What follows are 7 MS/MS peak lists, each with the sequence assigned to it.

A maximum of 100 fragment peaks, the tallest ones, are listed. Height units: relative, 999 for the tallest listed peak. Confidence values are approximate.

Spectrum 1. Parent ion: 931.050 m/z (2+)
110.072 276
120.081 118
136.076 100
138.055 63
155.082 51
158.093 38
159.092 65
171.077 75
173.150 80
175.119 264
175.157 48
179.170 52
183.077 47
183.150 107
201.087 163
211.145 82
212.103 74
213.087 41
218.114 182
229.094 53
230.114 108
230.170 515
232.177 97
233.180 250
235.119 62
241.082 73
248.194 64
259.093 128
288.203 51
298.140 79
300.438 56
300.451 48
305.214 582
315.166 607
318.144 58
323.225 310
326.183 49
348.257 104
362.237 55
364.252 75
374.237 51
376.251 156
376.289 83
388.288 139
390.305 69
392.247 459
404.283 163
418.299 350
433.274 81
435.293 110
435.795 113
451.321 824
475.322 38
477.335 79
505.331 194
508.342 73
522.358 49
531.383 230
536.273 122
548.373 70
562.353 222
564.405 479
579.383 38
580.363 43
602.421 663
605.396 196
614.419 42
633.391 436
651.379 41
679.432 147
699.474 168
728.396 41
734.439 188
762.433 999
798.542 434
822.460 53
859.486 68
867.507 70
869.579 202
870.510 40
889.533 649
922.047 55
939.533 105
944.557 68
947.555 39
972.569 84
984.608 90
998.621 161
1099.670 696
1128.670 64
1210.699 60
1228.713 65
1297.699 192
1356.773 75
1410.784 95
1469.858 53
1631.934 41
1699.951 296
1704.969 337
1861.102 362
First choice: [+304.2071]-SLGAEPLE[-18.0106]VDLK[+304.2071]
Conf.: 85%
Lower-ranked matches: none found
Modifications: a TMTpro tag on the N-terminus, dehydration on E8 and a TMTpro tag on K12
Protein match: NAD(P) transhydrogenase, mitochondrial (NNT, Q13423)
Residues: 268-279
Taxon: Homo sapiens
Order not shown by the fragments: E8-V9
Assigned peaks:
ion	m/z
int. AEP	298.140
tag ion	305.214
a1	364.252
b1	392.247
y1	451.321
a2	477.335
b2	505.331
int. PLE[-18.0106]VD	536.273
b3	562.353
y2	564.405
a4	605.396
b4	633.391
y3	679.432
a5	734.439
b5	762.433
b6	859.486
y5	889.533
precursor-H2O(2+)	922.047
b7	972.569
y6-H2O	984.608
y7	1099.670
y8-H2O	1210.699
y8	1228.713
b10	1297.699
y10	1356.773
b11	1410.784
y11	1469.858
precursor	1861.102

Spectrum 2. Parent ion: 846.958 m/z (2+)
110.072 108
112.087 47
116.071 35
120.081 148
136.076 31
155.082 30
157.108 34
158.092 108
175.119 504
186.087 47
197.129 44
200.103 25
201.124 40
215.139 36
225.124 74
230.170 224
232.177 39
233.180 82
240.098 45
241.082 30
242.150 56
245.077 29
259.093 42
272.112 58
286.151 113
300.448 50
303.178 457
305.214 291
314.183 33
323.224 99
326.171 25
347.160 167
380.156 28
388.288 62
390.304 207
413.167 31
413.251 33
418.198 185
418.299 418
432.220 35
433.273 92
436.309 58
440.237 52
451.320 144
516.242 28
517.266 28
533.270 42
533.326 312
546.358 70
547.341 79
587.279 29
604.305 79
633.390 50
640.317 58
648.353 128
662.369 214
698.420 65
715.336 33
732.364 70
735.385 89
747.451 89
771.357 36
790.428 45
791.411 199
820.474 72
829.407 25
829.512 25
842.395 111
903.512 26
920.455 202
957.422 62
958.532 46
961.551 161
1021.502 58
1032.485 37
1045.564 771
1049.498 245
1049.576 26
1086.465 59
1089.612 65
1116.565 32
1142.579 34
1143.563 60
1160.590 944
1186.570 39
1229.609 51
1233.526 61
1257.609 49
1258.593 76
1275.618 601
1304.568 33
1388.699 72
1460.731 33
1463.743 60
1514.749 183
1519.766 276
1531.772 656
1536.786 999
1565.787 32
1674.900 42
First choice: [+304.2071]-LN[+0.9840]DSILQATEQR
Conf.: 99%
Lower-ranked matches: none found
Modifications: a TMTpro tag on the N-terminus and deamidation on N2
Protein match: Desmoplakin (DSP, P15924)
Residues: 1256-1267
Taxon: Homo sapiens
Order not shown by the fragments: none
Assigned peaks:
ion	m/z
R-NH3 immonium	112.087
y1-H2O	157.108
y1-NH3	158.092
y1	175.119
int. QA	200.103
int. SI	201.124
int. LQ	242.150
y2-NH3	286.151
y2	303.178
tag ion	305.214
a1	390.304
b1	418.299
y3	432.220
y4-NH3	516.242
y4	533.270
b2	533.326
y5-NH3	587.279
y5	604.305
b3	648.353
y6-NH3	715.336
y6	732.364
b4	735.385
y8	958.532
b6	961.551
y9	1045.564
b7	1089.612
y10-H2O	1142.579
y10-NH3	1143.563
y10	1160.590
y11-H2O	1257.609
y11-NH3	1258.593
y11	1275.618

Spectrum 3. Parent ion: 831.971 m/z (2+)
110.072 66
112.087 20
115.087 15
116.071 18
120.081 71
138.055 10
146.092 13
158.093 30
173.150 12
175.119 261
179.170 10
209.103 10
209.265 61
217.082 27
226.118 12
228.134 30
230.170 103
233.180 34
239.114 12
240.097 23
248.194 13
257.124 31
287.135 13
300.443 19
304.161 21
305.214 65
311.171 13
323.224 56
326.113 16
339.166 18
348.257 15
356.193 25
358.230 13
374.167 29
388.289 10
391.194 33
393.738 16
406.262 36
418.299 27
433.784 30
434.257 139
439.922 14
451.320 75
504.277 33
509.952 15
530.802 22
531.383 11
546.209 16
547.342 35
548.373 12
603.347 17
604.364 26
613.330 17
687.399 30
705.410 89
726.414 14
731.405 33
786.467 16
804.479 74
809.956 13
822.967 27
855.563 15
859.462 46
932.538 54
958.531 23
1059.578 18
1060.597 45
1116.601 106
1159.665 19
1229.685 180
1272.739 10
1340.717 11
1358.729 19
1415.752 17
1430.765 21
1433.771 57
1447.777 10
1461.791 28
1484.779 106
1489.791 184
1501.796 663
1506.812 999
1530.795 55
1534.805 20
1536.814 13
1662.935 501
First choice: [+304.2071]-Q[+0.9840]LGTVQQVISER
Conf.: 99%
Lower-ranked matches: none found
Modifications: a TMTpro tag on the N-terminus and deamidation on Q1
Protein match: Collagen alpha-3(VI) chain (COL6A3, P12111)
Residues: 1193-1204
Taxon: Homo sapiens
Order not shown by the fragments: none
Assigned peaks:
ion	m/z
R-NH3 immonium	112.087
y1-NH3	158.093
y1	175.119
y2-NH3	287.135
y2	304.161
tag ion	305.214
int. VQQ	356.193
y3-NH3	374.167
y3	391.194
a1	406.262
b1	434.257
y4	504.277
b2	547.342
y5	603.347
b3	604.364
b4-H2O	687.399
b4	705.410
y6	731.405
b5-H2O	786.467
b5	804.479
precursor-H2O(2+)	822.967
y7	859.462
b6	932.538
y8	958.531
y9	1059.578
b7	1060.597
y10	1116.601
b8	1159.665
y11	1229.685
b9	1272.739
precursor	1662.935

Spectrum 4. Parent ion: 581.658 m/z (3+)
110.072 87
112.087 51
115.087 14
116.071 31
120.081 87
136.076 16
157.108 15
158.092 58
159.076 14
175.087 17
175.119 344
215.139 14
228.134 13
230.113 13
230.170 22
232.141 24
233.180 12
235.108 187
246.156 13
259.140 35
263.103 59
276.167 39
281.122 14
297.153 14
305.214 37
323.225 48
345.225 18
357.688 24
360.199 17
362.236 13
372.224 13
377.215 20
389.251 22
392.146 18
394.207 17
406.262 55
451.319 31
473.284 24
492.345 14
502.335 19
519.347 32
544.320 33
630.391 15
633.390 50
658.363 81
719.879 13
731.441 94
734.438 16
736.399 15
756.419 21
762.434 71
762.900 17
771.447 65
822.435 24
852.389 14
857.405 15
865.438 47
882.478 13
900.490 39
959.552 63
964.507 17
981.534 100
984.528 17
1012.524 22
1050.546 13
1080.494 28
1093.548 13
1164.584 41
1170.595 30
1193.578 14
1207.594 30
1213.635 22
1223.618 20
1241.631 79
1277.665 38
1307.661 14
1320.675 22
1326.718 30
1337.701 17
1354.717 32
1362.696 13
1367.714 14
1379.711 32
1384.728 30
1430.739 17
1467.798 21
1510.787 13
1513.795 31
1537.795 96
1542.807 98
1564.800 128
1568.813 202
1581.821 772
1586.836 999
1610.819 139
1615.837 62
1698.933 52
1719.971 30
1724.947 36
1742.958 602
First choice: [+304.2071]-TINEVETQILTR and a sodium ion in place of a proton (+21.982 Da), position not fixed by the fragments
Conf.: 90%
Lower-ranked matches: none found
Protein match: Alpha-actinin-2 (ACTN2, P35609)
Residues: 734-745
Taxon: Homo sapiens
Assigned peaks:
ion	m/z
R-NH3 immonium	112.087
y1-H2O	157.108
y1-NH3	158.092
y1	175.119
y2-NH3	259.140
y2	276.167
tag ion	305.214
y3-NH3	372.224
y3	389.251
b1	406.262
y4	502.335
b2	519.347
y5	630.391
b3	633.390
y6	731.441
a4	734.438
b4	762.434
y7-NH3	865.438
y8-NH3	964.507
y8	981.534
a6	984.528
b6	1012.524
y9-NH3	1093.548
y10-NH3	1207.594
a8	1213.635
b8-H2O	1223.618
b8	1241.631
y11-NH3	1320.675
a9	1326.718
y11	1337.701
b9	1354.717
b10	1467.798
precursor	1742.958

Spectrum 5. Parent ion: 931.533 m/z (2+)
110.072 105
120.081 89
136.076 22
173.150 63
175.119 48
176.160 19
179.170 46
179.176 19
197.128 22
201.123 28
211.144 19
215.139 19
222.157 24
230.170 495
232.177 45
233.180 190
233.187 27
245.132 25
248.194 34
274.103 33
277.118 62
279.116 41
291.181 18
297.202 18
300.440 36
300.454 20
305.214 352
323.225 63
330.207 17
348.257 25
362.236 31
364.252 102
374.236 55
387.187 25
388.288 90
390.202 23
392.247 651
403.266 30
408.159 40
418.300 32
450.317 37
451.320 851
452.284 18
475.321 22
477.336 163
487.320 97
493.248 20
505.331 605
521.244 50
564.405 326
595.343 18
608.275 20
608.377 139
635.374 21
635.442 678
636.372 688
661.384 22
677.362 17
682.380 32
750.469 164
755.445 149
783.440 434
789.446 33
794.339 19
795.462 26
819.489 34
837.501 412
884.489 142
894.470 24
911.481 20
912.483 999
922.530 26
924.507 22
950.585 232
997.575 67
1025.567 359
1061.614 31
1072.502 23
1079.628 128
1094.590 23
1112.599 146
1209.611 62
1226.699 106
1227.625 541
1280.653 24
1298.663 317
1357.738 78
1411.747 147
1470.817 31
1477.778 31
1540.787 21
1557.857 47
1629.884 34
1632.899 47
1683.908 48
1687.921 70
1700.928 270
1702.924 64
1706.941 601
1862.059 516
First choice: [+304.2071]-SLMFEISDALK[+304.2071]
Conf.: 99%
Lower-ranked matches: none found
Modifications: a TMTpro tag on the N-terminus and a TMTpro tag on K11
Protein match: Target of Nesh-SH3 (ABI3BP, Q7Z7G0)
Residues: 290-300
Taxon: Homo sapiens
Order not shown by the fragments: none
Assigned peaks:
ion	m/z
F immonium	120.081
int. IS	201.123
int. LM	245.132
int. SDA	274.103
int. FE	277.118
int. MF	279.116
tag ion	305.214
a1	364.252
int. ISDA	387.187
int. FEI	390.202
b1	392.247
int. MFE	408.159
y1	451.320
a2	477.336
b2-H2O	487.320
b2	505.331
int. LMFE	521.244
y2	564.405
a3	608.377
y3	635.442
b3	636.372
y4	750.469
a4	755.445
b4	783.440
y5-H2O	819.489
y5	837.501
a5	884.489
b5-H2O	894.470
b5	912.483
precursor-H2O(2+)	922.530
y6	950.585
a6	997.575
b6	1025.567
y7-H2O	1061.614
y7	1079.628
b7-H2O	1094.590
b7	1112.599
b8-H2O	1209.611
y8	1226.699
b8	1227.625
b9-H2O	1280.653
b9	1298.663
y9	1357.738
b10	1411.747
y10	1470.817
precursor	1862.059

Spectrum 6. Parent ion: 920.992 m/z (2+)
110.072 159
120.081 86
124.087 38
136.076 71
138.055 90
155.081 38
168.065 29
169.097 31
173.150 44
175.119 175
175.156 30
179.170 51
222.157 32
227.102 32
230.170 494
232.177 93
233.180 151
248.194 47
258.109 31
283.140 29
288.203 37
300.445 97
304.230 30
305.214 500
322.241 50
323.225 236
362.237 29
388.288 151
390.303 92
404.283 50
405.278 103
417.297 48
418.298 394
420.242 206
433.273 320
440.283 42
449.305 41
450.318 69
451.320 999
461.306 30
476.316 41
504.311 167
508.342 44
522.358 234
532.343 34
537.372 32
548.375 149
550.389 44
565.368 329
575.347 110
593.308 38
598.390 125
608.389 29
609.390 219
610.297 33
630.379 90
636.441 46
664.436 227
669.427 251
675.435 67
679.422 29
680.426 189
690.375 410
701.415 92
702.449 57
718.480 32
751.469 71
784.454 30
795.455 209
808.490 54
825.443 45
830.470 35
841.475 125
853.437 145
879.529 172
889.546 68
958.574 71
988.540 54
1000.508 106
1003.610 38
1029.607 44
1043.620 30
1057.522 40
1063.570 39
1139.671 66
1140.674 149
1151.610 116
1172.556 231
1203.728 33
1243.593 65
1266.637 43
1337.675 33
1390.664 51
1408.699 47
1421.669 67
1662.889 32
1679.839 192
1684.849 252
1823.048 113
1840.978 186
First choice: [+304.2071]-QAADYFGDAFK[+304.2071]
Conf.: 99%
Lower-ranked matches: none found
Modifications: a TMTpro tag on the N-terminus and a TMTpro tag on K11
Protein match: Programmed cell death 6-interacting protein (PDCD6IP, Q8WUM4)
Residues: 219-229
Taxon: Homo sapiens
Order not shown by the fragments: none
Assigned peaks:
ion	m/z
F immonium	120.081
Y immonium	136.076
int. AAD	258.109
tag ion	305.214
a1	405.278
b1	433.273
y1	451.320
a2	476.316
b2	504.311
b3	575.347
y2	598.390
y3	669.427
b4	690.375
y4	784.454
a5	825.443
y5	841.475
b5	853.437
y6	988.540
b6	1000.508
b7	1057.522
y7	1151.610
b8	1172.556
b9	1243.593
y8	1266.637
y9	1337.675
b10	1390.664
y10	1408.699
precursor	1840.978

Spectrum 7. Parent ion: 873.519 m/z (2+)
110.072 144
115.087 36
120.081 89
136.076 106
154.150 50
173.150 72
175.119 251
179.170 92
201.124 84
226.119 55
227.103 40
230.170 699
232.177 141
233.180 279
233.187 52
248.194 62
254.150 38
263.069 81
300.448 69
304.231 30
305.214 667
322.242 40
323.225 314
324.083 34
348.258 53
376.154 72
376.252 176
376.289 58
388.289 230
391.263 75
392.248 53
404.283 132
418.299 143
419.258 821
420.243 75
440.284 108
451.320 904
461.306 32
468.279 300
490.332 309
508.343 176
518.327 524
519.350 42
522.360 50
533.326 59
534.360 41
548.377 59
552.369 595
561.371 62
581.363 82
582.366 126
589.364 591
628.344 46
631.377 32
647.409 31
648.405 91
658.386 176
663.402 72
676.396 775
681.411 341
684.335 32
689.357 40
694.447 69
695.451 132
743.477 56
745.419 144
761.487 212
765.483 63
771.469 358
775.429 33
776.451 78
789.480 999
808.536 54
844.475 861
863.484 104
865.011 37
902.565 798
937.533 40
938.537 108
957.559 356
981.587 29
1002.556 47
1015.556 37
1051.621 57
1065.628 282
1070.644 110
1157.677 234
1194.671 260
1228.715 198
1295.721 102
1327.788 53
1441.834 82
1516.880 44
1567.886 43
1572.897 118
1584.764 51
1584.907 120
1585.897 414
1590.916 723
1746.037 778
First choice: [+304.2071]-NVASLIYETK[+304.2071]
Conf.: 99%
Lower-ranked matches: none found
Modifications: a TMTpro tag on the N-terminus and a TMTpro tag on K10
Protein match: Complement component C9 (C9, P02748)
Residues: 198-207
Taxon: Homo sapiens
Order not shown by the fragments: none
Assigned peaks:
ion	m/z
Y immonium	136.076
int. SL	201.124
tag ion	305.214
a1	391.263
b1	419.258
y1	451.320
a2	490.332
b2	518.327
y2-H2O	534.360
y2	552.369
a3	561.371
b3	589.364
a4	648.405
b4-H2O	658.386
y3-H2O	663.402
b4	676.396
y3	681.411
a5	761.487
b5-H2O	771.469
b5	789.480
y4	844.475
precursor-NH3(2+)	865.011
b6	902.565
y5	957.559
b7	1065.628
y6	1070.644
y7	1157.677
b8	1194.671
y8	1228.715
b9	1295.721
y9	1327.788
precursor	1746.037

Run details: The specimen is from Homo sapiens. Protease used: trypsin. What were the spectra measured on? Q Exactive HF-X. These are deconvoluted peaks, so an ion of higher charge, the precursor included, can appear at its 1+ m/z.